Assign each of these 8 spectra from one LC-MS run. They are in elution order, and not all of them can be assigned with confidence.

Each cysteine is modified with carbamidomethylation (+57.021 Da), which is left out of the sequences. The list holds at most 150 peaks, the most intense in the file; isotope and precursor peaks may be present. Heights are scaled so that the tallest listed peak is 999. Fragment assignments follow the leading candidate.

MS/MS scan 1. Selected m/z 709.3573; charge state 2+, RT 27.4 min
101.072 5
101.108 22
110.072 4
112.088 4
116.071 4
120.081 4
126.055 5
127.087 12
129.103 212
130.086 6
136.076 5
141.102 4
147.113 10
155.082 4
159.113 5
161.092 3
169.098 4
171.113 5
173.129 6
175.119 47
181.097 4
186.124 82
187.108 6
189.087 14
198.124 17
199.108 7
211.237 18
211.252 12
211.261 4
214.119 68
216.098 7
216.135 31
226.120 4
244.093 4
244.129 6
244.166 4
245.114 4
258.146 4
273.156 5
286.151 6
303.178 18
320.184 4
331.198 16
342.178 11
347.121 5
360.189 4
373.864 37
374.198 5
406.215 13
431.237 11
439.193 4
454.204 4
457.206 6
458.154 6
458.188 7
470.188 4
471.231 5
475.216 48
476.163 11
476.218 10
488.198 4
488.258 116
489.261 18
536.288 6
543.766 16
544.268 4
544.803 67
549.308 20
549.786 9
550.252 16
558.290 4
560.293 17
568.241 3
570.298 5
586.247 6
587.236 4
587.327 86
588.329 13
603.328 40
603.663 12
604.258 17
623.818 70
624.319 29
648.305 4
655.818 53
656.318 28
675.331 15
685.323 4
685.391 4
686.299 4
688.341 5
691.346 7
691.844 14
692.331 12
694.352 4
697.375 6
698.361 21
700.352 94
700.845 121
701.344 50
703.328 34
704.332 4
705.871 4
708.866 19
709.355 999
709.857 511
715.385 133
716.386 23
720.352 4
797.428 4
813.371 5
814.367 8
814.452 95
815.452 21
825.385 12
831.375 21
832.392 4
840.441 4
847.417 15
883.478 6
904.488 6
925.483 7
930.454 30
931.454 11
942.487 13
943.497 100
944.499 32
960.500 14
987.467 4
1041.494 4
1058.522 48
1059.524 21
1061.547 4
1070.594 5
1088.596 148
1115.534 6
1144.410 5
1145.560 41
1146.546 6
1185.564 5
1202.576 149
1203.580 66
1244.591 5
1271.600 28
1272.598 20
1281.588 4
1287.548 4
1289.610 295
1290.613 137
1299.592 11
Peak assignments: Q immonium = 101.072, a1 = 101.108, R-NH3 immonium = 112.088, y1 = 175.119, b2-H2O = 198.124, b2-NH3 = 199.108, b2 = 216.135, b3 = 273.156, y2-NH3 = 286.151, y2 = 303.178, b4-H2O = 342.178, SGSD internal = 347.121, b4 = 360.189, y3 = 431.237, b5-H2O = 457.206, b5-NH3 = 458.188, y4-NH3 = 471.231, b5 = 475.216, b5 M+1 = 476.218, y4 = 488.258, y4 M+1 = 489.261, y5-NH3 = 570.298, b6-H2O = 586.247, b6-NH3 = 587.236, y5 = 587.327, y5 M+1 = 588.329, b6 = 604.258, a7 = 675.331, b7-H2O = 685.323, b7-NH3 = 686.299, y6-NH3 = 698.361, prec-H2O++ = 700.352, prec-NH3++ = 700.845, prec-NH3++ M+1 = 701.344, b7 = 703.328, b7 M+1 = 704.332, prec++ = 709.355, prec++ M+1 = 709.857, y6 = 715.385, y6 M+1 = 716.386, y7-NH3 = 797.428, b8-H2O = 813.371, y7 = 814.452, y7 M+1 = 815.452, y8-H2O = 925.483, b9 = 930.454, b9 M+1 = 931.454, y8 = 943.497, y8 M+1 = 944.499, b10 = 987.467, y9-NH3 = 1041.494, y9 = 1058.522, y9 M+1 = 1059.524, b11 = 1115.534, y10 = 1145.560, y11 = 1202.576, y11 M+1 = 1203.580, y12-H2O = 1271.600, y12-H2O M+1 = 1272.598, y12 = 1289.610, y12 M+1 = 1290.613
Leading candidate: KSGSDEVQVGQQR (prob. 99%)

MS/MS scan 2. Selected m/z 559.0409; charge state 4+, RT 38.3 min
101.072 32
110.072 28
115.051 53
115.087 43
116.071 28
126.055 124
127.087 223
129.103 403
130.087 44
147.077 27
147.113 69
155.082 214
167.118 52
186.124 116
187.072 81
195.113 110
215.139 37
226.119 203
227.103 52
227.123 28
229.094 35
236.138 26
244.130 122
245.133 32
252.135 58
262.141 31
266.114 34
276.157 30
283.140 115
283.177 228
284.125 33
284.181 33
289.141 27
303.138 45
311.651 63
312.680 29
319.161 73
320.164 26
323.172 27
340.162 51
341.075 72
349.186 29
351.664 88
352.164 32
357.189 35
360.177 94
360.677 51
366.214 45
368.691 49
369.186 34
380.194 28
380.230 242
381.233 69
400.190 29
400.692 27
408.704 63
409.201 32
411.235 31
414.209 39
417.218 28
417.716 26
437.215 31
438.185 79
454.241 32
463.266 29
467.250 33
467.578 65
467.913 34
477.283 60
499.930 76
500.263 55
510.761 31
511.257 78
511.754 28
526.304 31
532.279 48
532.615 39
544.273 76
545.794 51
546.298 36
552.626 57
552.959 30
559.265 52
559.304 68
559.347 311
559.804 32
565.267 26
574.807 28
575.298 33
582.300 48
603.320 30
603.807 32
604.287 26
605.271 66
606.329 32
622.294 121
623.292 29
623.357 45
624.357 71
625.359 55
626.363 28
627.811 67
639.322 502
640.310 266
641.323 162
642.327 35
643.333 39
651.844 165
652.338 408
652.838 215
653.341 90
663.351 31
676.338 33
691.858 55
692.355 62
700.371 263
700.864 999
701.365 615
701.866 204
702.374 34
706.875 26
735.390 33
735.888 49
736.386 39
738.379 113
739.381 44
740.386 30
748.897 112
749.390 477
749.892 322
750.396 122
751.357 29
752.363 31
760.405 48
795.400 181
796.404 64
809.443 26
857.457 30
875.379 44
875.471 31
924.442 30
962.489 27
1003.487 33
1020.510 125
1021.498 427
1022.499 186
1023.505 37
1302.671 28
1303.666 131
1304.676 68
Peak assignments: Q immonium = 101.072, b2 = 115.051, GP-CO internal = 127.087, y1-H2O = 129.103, y1-NH3 = 130.087, y1 = 147.113, GP internal = 155.082, PP-CO internal = 167.118, GK internal = 186.124, Q[Deamidated]G internal = 187.072, PP internal = 195.113, PQ internal = 226.119, PQ[Deamidated] internal = 227.103, PQ internal M+1 = 227.123, b3 = 229.094, y2-H2O = 244.130, y2-H2O M+1 = 245.133, GPP internal = 252.135, y2 = 262.141, b6-NH3++ = 283.140, PGK internal = 283.177, PQ[Deamidated]G internal = 284.125, PGK internal M+1 = 284.181, b7-NH3++ = 311.651, y3 = 319.161, y3 M+1 = 320.164, PPQ internal = 323.172, b4-NH3 = 340.162, GPPP internal = 349.186, b4 = 357.189, b8-NH3++ = 360.177, b8-NH3++ M+1 = 360.677, b8++ = 368.691, PQGP internal = 380.194, PPGK internal = 380.230, PPGK internal M+1 = 381.233, b9-NH3++ = 408.704, b9-NH3++ M+1 = 409.201, KPQG internal = 411.235, b9++ = 417.218, b9++ M+1 = 417.716, b5-NH3 = 437.215, b5 = 454.241, y14+++ = 467.578, y14+++ M+1 = 467.913, PPPGK internal = 477.283, y15+++ = 499.930, y15+++ M+1 = 500.263, y10++ = 511.257, y16+++ = 532.279, y16+++ M+1 = 532.615, y5 = 544.273, y11++ = 575.298, b6 = 582.300, y12++ = 603.807, PPGKPQ[Deamidated] internal = 606.329, b7-NH3 = 622.294, b7-NH3 M+1 = 623.292, b7 = 639.322, y6 = 641.323, y6 M+1 = 642.327, y13-H2O++ = 643.333, y13++ = 652.338, y13++ M+1 = 652.838, y13++ M+2 = 653.341, y14-H2O++ = 691.858, y14-NH3++ = 692.355, y14++ = 700.864, y14++ M+1 = 701.365, y14++ M+2 = 701.866, y14++ M+3 = 702.374, y7 = 738.379, y7 M+1 = 739.381, y7 M+2 = 740.386, y15++ = 749.390, y15++ M+1 = 749.892, y15++ M+2 = 750.396, y8 = 795.400, y8 M+1 = 796.404, y9 = 924.442, y10-H2O = 1003.487, y10 = 1021.498, y10 M+1 = 1022.499, y10 M+2 = 1023.505, y13 = 1303.666, y13 M+1 = 1304.676
Leading candidate: GGNKPQGPPPPGKPQ[Deamidated]GPPPQGDK (prob. 99%)

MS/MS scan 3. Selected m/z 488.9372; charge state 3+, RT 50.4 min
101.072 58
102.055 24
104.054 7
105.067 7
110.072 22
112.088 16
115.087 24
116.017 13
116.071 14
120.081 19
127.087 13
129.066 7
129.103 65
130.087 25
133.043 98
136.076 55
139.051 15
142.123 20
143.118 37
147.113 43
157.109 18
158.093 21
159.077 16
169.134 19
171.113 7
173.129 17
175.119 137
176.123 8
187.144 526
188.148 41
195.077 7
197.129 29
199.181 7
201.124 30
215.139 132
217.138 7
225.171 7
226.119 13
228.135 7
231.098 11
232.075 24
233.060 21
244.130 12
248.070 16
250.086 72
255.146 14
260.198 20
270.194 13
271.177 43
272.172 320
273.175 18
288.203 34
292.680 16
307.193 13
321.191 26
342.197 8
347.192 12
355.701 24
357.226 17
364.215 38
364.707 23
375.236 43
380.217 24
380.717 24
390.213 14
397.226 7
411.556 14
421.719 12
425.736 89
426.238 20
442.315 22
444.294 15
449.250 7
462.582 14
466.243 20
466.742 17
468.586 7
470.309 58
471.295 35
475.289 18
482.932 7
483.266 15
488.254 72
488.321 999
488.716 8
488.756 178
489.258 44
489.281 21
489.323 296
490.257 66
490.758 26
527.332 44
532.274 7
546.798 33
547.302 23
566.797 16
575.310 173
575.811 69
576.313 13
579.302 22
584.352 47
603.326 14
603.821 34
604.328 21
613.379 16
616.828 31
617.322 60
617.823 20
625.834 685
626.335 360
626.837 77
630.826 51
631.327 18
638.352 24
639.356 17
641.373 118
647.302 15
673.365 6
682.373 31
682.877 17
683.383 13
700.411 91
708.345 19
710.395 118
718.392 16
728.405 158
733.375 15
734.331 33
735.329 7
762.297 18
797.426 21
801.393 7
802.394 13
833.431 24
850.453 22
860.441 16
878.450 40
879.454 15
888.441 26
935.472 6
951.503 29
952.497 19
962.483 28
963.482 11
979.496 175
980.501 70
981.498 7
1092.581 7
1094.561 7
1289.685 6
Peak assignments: E immonium = 102.055, H immonium = 110.072, R-NH3 immonium = 112.088, GI-CO internal = 143.118, y1-H2O = 157.109, y1-NH3 = 158.093, TG internal = 159.077, GI internal = 171.113, y1 = 175.119, y1 M+1 = 176.123, a2 = 187.144, a2 M+1 = 188.148, b2-H2O = 197.129, b2 = 215.139, y2-NH3 = 255.146, y2 = 272.172, y2 M+1 = 273.175, y6++ = 397.226, y7++ = 425.736, y7++ M+1 = 426.238, prec-H2O+++ = 482.932, b9++ = 483.266, y9++ = 546.798, y9++ M+1 = 547.302, y10-NH3++ = 566.797, y10++ = 575.310, y10++ M+1 = 575.811, y10++ M+2 = 576.313, y11-H2O++ = 616.828, y11-NH3++ = 617.322, y11-NH3++ M+1 = 617.823, y11++ = 625.834, y11++ M+1 = 626.335, y11++ M+2 = 626.837, y12-H2O++ = 673.365, y12++ = 682.373, y12++ M+1 = 682.877, y12++ M+2 = 683.383, y7-NH3 = 833.431, y8-NH3 = 962.483, y8-NH3 M+1 = 963.482
Leading candidate: TLTGIEGHRVEPR (prob. 99%)

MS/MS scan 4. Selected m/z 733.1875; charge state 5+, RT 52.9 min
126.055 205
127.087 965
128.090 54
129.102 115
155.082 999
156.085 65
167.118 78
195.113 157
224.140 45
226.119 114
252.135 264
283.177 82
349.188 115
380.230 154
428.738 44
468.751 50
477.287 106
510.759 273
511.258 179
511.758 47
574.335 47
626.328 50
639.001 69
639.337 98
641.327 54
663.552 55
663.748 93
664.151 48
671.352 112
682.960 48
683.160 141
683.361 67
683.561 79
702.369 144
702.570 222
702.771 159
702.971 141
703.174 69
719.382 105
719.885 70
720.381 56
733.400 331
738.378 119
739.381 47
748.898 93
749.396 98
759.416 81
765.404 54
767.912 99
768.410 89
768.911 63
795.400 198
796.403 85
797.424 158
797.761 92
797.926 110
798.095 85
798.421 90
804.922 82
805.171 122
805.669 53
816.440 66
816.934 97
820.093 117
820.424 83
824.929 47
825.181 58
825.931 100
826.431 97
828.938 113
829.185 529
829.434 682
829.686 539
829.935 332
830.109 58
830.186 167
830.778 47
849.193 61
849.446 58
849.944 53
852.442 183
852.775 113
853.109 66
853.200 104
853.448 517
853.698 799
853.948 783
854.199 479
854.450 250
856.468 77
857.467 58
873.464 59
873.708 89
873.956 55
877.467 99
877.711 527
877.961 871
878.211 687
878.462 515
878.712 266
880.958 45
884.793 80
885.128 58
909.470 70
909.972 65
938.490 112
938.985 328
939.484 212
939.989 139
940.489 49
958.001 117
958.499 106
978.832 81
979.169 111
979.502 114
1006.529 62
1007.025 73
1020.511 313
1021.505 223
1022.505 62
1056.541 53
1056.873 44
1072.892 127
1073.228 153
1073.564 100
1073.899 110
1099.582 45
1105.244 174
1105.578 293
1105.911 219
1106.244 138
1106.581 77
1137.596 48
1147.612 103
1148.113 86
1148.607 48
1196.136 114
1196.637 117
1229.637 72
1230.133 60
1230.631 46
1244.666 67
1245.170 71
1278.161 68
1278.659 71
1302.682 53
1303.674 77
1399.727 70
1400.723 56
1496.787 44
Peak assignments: a2 = 127.087, a2 M+1 = 128.090, y1-H2O = 129.102, b2 = 155.082, b2 M+1 = 156.085, a3 = 224.140, b3 = 252.135, PGK internal = 283.177, b4 = 349.188, PPGK internal = 380.230, b10-NH3++ = 468.751, y10++ = 510.759, y10++ M+1 = 511.258, y10++ M+2 = 511.758, PPPPGK internal = 574.335, y19+++ = 626.328, y6 = 641.327, b21+++ = 671.352, y35^5 = 682.960, y35^5 M+1 = 683.160, y35^5 M+2 = 683.361, y35^5 M+3 = 683.561, y36^5 = 702.369, y36^5 M+1 = 702.570, y36^5 M+2 = 702.771, y36^5 M+3 = 702.971, y7 = 738.378, y7 M+1 = 739.381, y15++ = 748.898, y15++ M+1 = 749.396, y8 = 795.400, y8 M+1 = 796.403, y16++ = 797.424, y16++ M+1 = 797.926, y16++ M+2 = 798.421, y17-H2O++ = 816.934, y25+++ = 820.093, y25+++ M+1 = 820.424, y17++ = 825.931, y17++ M+1 = 826.431, b18++ = 829.434, b18++ M+1 = 829.935, y26+++ = 852.442, y26+++ M+1 = 852.775, y26+++ M+2 = 853.109, y27+++ = 884.793, y27+++ M+1 = 885.128, y19++ = 938.985, y19++ M+1 = 939.484, y19++ M+2 = 939.989, y19++ M+3 = 940.489, y30+++ = 978.832, y30+++ M+1 = 979.169, y30+++ M+2 = 979.502, b21++ = 1006.529, b21++ M+1 = 1007.025, y10 = 1020.511, y33+++ = 1072.892, y33+++ M+1 = 1073.228, y33+++ M+2 = 1073.564, y33+++ M+3 = 1073.899, y34+++ = 1105.244, y34+++ M+1 = 1105.578, y34+++ M+2 = 1105.911, y34+++ M+3 = 1106.244, y35+++ = 1137.596, y25++ = 1229.637, y25++ M+1 = 1230.133, y25++ M+2 = 1230.631, y26++ = 1278.161, y26++ M+1 = 1278.659, y13 = 1302.682, y13 M+1 = 1303.674, y14 = 1399.727, y14 M+1 = 1400.723, y15 = 1496.787
Leading candidate: GPPPPPGKPQGPPPQGGNKPQ[Deamidated]GPPPPGKPQGPPPQGDK (prob. 40%) or GPPPPPGKPQGPPPQGGNKPQGPPPPGKPQGPPPQGDK picked at isotope +1 (prob. 30%) or GPPPPPGKPQGPPPQGGN[Deamidated]KPQGPPPPGKPQGPPPQGDK (prob. 15%) or GPPPPPGKPQGPPPQ[Deamidated]GGNKPQGPPPPGKPQGPPPQGDK (prob. 10%)

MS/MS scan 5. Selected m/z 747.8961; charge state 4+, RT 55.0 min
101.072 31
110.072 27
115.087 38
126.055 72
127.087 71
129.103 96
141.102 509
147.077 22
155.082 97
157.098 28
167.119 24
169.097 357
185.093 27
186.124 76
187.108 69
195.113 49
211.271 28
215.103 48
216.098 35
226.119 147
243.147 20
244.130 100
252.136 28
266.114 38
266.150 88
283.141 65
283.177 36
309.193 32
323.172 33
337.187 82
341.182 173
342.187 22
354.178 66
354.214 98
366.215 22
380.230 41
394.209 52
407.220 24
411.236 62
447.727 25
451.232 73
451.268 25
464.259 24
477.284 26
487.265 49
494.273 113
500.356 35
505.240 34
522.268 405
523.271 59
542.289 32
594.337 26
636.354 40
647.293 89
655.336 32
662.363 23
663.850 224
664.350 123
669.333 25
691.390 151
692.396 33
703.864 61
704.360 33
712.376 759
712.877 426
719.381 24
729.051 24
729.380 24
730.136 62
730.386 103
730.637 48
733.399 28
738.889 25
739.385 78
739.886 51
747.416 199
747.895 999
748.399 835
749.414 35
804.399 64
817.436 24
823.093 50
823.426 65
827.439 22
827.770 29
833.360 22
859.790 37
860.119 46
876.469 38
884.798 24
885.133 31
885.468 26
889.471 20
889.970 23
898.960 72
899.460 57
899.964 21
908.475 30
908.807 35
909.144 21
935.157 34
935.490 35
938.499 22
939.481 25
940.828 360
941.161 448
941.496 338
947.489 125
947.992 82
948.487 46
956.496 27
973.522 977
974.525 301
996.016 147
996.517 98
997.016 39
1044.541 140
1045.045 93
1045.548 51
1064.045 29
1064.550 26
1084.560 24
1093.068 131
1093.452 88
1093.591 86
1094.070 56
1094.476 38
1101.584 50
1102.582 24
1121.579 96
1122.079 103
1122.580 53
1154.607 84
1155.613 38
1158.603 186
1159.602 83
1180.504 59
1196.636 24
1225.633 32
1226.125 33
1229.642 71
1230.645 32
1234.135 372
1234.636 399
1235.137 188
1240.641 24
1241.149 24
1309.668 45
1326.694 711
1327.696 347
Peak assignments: Q immonium = 101.072, a2 = 141.102, y1 = 147.077, b2 = 169.097, y2-H2O = 226.119, y2 = 244.130, GPP internal = 252.136, b3 = 266.150, PQG internal = 283.141, GKP internal = 283.177, a4 = 309.193, y3-H2O = 323.172, b4 = 337.187, y3 = 341.182, y3 M+1 = 342.187, QQP internal = 354.178, KPQ internal = 354.214, a5 = 366.215, b5 = 394.209, GKPQ internal = 411.236, y4-H2O = 451.232, PPAGK internal = 451.268, b14-H2O++ = 636.354, y21+++ = 729.051, y21+++ M+1 = 729.380, y29++++ = 730.136, b8-NH3 = 730.386, prec++++ = 747.895, y24+++ = 823.093, y24+++ M+1 = 823.426, y26+++ = 884.798, y26+++ M+1 = 885.133, y26+++ M+2 = 885.468, y17++ = 898.960, y17++ M+1 = 899.460, y17++ M+2 = 899.964, y27+++ = 908.475, y27+++ M+1 = 908.807, y27+++ M+2 = 909.144, y28+++ = 940.828, y28+++ M+1 = 941.161, y28+++ M+2 = 941.496, y18++ = 947.489, y18++ M+1 = 947.992, y18++ M+2 = 948.487, y19++ = 996.016, y19++ M+1 = 996.517, y19++ M+2 = 997.016, y20++ = 1044.541, y20++ M+1 = 1045.045, y20++ M+2 = 1045.548, y21-NH3++ = 1084.560, y21++ = 1093.068, y22++ = 1121.579, y22++ M+1 = 1122.079, y22++ M+2 = 1122.580, b25++ = 1196.636, y24-NH3++ = 1225.633, y24-NH3++ M+1 = 1226.125, y24++ = 1234.135, y24++ M+1 = 1234.636, y24++ M+2 = 1235.137, y26++ = 1326.694
Leading candidate: APPAGKPQGPPPPPQGGRPPRPAQ[Deamidated]GQQPPQ (prob. 45%) or APPAGKPQGPPPPPQ[Deamidated]GGRPPRPAQGQQPPQ (prob. 35%) or APPAGKPQGPPPPPQGGRPPRPAQGQ[Deamidated]QPPQ (prob. 15%)
The fragments leave the site open.

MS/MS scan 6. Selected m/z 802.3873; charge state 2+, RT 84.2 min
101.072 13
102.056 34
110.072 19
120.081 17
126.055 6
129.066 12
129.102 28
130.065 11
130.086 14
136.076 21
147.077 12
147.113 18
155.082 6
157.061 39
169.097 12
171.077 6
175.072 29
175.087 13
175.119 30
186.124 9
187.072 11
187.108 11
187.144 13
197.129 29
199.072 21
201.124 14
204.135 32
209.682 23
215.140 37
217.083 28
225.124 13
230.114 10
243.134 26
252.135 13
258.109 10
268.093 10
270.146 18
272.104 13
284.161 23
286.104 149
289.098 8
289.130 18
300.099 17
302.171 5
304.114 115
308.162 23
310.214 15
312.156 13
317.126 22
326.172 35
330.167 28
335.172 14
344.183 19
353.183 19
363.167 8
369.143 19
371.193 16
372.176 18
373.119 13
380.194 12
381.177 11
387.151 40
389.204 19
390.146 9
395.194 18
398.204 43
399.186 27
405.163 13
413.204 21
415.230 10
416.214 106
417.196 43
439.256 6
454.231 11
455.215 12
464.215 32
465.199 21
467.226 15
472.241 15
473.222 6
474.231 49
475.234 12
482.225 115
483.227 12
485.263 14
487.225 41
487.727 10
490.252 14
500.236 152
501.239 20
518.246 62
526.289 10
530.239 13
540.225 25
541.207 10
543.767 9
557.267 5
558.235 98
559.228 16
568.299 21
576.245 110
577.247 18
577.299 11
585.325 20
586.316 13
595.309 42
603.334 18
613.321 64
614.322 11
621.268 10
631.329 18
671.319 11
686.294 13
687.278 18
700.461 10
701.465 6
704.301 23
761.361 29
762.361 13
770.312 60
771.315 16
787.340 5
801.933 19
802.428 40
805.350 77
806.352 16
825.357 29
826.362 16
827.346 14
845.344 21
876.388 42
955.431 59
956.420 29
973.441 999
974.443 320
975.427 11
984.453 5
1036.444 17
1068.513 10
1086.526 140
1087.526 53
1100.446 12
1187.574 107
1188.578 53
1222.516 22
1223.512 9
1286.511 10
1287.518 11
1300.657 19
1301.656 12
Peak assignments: Q immonium = 101.072, y1-H2O = 129.102, y1-NH3 = 130.086, a2 = 147.077, y1 = 147.113, b2-H2O = 157.061, PA internal = 169.097, b2 = 175.072, y2-H2O = 186.124, y2-NH3 = 187.108, LT-CO internal = 187.144, LT-H2O internal = 197.129, SQ[Deamidated]-H2O internal = 199.072, y2 = 204.135, LT internal = 215.140, SQ[Deamidated] internal = 217.083, TQ internal = 230.114, Q[Deamidated]L internal = 243.134, PAT-H2O internal = 252.135, PAT internal = 270.146, b3-H2O = 286.104, QC internal = 289.098, b3 = 304.114, SQ[Deamidated]L-H2O internal = 312.156, Q[Deamidated]LT-H2O internal = 326.172, SQ[Deamidated]L internal = 330.167, Q[Deamidated]LT internal = 344.183, CPD internal = 373.119, a4 = 389.204, TQC internal = 390.146, y4-H2O = 398.204, b4-H2O = 399.186, y4 = 416.214, b4 = 417.196, y9++ = 487.225, y9++ M+1 = 487.727, a5 = 490.252, b5-H2O = 500.236, b5-H2O M+1 = 501.239, b5 = 518.246, y10++ = 543.767, y5-H2O = 558.235, y5 = 576.245, y5 M+1 = 577.247, a6 = 603.334, b6-H2O = 613.321, b6-H2O M+1 = 614.322, b6 = 631.329, y6-H2O = 686.294, y6-NH3 = 687.278, y6 = 704.301, y7-H2O = 787.340, y7 = 805.350, y7 M+1 = 806.352, y8 = 876.388, y9-H2O = 955.431, y9-NH3 = 956.420, y9 = 973.441, y9 M+1 = 974.443, y10-H2O = 1068.513, y10 = 1086.526, y10 M+1 = 1087.526, y11 = 1187.574, y11 M+1 = 1188.578, y12 = 1300.657, y12 M+1 = 1301.656
Leading candidate: SSQ[Deamidated]LTLPATQCPDGK (prob. 99%)

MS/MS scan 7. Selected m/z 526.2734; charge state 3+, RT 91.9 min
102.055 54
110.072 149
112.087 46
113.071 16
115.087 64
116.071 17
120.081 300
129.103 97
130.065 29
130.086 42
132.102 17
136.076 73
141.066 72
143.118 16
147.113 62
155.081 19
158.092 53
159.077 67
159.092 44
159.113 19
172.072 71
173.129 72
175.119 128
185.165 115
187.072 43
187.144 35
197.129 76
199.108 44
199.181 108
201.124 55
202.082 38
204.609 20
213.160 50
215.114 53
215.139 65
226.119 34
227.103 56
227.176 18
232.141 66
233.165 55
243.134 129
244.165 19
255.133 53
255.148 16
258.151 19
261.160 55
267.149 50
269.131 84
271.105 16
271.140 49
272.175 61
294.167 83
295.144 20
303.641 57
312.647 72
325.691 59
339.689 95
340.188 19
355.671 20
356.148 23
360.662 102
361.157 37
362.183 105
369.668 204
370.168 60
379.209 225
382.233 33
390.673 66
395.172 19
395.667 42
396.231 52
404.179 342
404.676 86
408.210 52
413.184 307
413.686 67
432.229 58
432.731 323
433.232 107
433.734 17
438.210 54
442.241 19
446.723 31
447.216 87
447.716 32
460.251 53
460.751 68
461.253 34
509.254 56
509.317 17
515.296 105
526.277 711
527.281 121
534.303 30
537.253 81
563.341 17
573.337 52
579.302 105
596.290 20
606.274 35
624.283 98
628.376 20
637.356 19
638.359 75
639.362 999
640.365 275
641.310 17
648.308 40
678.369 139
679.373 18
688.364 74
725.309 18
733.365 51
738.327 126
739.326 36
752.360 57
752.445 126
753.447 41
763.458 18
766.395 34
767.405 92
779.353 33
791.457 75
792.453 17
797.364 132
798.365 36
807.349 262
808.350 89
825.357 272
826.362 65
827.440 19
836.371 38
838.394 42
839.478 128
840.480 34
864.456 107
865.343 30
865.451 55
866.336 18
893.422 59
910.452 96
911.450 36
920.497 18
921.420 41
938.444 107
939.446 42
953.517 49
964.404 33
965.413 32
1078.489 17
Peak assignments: E immonium = 102.055, H immonium = 110.072, R-NH3 immonium = 112.087, F immonium = 120.081, y1-NH3 = 158.092, SI-CO internal = 173.129, y1 = 175.119, IL-CO internal = 199.181, SI internal = 201.124, SN internal = 202.082, b3++ = 204.609, y2-NH3 = 215.114, IL internal = 227.176, y2 = 232.141, LF-CO internal = 233.165, LF internal = 261.160, FF-CO internal = 267.149, b4++ = 269.131, b2 = 294.167, FF internal = 295.144, b5-H2O++ = 303.641, b5++ = 312.647, b6-H2O++ = 360.662, b6-NH3++ = 361.157, y3-NH3 = 362.183, b6++ = 369.668, b6++ M+1 = 370.168, y3 = 379.209, b7-H2O++ = 404.179, b7-H2O++ M+1 = 404.676, b3 = 408.210, b7++ = 413.184, b7++ M+1 = 413.686, y4-NH3 = 509.254, b4 = 537.253, a5 = 596.290, b5-H2O = 606.274, b5 = 624.283, y5 = 639.362, y5 M+1 = 640.365, b6 = 738.327, b6 M+1 = 739.326, y6 = 752.445, y6 M+1 = 753.447, a7 = 797.364, a7 M+1 = 798.365, b7-H2O = 807.349, b7-H2O M+1 = 808.350, b7 = 825.357, b7 M+1 = 826.362, y7 = 839.478, y7 M+1 = 840.480, a8 = 910.452, a8 M+1 = 911.450, b8-NH3 = 921.420, b8 = 938.444, b8 M+1 = 939.446, y8 = 953.517
Leading candidate: RHNESNSILFFGR (prob. 99%)

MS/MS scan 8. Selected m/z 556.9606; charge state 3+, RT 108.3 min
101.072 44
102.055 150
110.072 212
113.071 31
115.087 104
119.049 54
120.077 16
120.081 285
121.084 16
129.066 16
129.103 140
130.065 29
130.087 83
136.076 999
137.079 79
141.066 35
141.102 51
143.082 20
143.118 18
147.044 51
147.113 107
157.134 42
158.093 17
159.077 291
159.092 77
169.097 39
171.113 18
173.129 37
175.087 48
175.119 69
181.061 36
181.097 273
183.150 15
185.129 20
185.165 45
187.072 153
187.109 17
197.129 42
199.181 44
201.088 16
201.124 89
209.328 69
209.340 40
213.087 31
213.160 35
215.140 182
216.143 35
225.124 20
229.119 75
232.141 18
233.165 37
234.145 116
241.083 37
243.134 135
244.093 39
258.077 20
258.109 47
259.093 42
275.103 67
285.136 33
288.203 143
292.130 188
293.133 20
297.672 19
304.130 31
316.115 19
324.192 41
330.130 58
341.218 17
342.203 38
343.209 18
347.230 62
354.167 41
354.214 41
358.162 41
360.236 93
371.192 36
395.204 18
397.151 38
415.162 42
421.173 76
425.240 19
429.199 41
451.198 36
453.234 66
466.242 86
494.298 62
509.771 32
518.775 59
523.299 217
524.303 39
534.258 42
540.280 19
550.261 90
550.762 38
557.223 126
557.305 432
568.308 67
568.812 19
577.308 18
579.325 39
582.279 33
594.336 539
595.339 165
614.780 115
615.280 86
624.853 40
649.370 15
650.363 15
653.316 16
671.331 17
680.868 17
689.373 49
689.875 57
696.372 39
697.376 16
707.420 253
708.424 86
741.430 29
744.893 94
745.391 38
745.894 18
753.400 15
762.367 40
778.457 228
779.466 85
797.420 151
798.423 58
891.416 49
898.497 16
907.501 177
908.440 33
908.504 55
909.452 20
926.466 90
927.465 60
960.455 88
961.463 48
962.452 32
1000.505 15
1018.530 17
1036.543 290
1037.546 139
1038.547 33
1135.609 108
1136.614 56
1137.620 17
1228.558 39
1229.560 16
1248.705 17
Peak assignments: Q immonium = 101.072, E immonium = 102.055, y1-H2O = 129.103, y1-NH3 = 130.087, Y immonium = 136.076, Y immonium M+1 = 137.079, y1 = 147.113, AI-CO internal = 157.134, AI internal = 185.129, LV-CO internal = 185.165, EA internal = 201.088, VE-CO internal = 201.124, LV internal = 213.160, EL-CO internal = 215.140, EL-CO internal M+1 = 216.143, EL-H2O internal = 225.124, VE internal = 229.119, EE-H2O internal = 241.083, EL internal = 243.134, QE internal = 258.109, EE internal = 259.093, b2-NH3 = 275.103, b2 = 292.130, b2 M+1 = 293.133, y5++ = 297.672, ELV-H2O internal = 324.192, EEA internal = 330.130, ELV internal = 342.203, ELV internal M+1 = 343.209, y6++ = 354.214, VEE internal = 358.162, y3 = 360.236, QEL internal = 371.192, b3 = 421.173, VEEA internal = 429.199, y9-H2O++ = 509.771, y9++ = 518.775, y4 = 523.299, y4 M+1 = 524.303, b4 = 534.258, y10++ = 568.308, y10++ M+1 = 568.812, y5-NH3 = 577.308, y5 = 594.336, y5 M+1 = 595.339, y11++ = 624.853, y12++ = 689.373, y12++ M+1 = 689.875, y6 = 707.420, y6 M+1 = 708.424, y13-NH3++ = 744.893, y13-NH3++ M+1 = 745.391, y13-NH3++ M+2 = 745.894, y13++ = 753.400, b6 = 762.367, y7 = 778.457, y7 M+1 = 779.466, b7 = 891.416, y8 = 907.501, y8 M+1 = 908.504, b8 = 962.452, y9-H2O = 1018.530, y9 = 1036.543, y9 M+1 = 1037.546, y9 M+2 = 1038.547, y10 = 1135.609, y10 M+1 = 1136.614, y10 M+2 = 1137.620, y11 = 1248.705
Leading candidate: YQELVEEAIAYGRK (prob. 99%)

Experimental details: The sample is from Homo sapiens. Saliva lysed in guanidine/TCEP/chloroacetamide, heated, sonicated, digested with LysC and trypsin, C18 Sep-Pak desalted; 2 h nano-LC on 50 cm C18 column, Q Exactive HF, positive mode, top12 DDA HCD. The sample: material: stimulated saliva; extract: LysC and trypsin digest; method: nano-LC C18 reversed phase, Q Exactive HF, top12 DDA HCD. Fragmented by HCD.